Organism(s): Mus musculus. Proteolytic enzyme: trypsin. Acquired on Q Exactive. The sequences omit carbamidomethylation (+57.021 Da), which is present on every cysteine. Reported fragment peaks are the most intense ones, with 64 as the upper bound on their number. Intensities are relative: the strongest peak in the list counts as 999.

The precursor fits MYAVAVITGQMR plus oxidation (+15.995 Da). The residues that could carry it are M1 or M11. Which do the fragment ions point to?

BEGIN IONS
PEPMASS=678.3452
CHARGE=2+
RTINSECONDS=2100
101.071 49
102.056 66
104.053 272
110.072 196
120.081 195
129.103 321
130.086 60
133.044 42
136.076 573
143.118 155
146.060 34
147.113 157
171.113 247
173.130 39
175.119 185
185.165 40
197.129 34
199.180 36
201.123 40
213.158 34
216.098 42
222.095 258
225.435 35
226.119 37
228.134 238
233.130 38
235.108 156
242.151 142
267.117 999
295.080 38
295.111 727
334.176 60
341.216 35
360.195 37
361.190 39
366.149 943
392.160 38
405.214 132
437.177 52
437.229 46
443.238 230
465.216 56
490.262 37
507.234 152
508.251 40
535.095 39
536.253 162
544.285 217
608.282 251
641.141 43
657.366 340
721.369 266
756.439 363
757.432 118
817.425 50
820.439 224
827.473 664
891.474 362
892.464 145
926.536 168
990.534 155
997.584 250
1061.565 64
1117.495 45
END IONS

The site is M11, and the peptide is written MYAVAVITGQM[Oxidation]R. It is M11, and not M1, that fits b2 at 295.111, b3 at 366.149 and y8 at 891.474.

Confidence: near certain
Fragment assignments:
- 175.12: y1
- 507.23: y4
- 608.28: y5
- 721.37: y6
- 361.19: y6++
- 820.44: y7
- 891.47: y8
- 990.53: y9
- 1061.57: y10
- 295.11: b2
- 366.15: b3
- 465.22: b4
- 536.25: b5
- 443.24: y4-CH4SO
- 544.29: y5-CH4SO
- 657.37: y6-CH4SO
- 756.44: y7-CH4SO
- 827.47: y8-CH4SO
- 437.23: y8-H2O++
- 997.58: y10-CH4SO
- 267.12: a2
- 143.12: int(AV-CO)
- 171.11: int(AV)
- 185.17: int(VI-CO)
- 213.16: int(VI)
- 235.11: int(YA)
- 242.15: int(AVA)
- 334.18: int(YAV)
- 341.22: int(AVAV)
- 405.21: int(YAVA)
- 101.07: imm Q
- 104.05: imm M
- 136.08: imm Y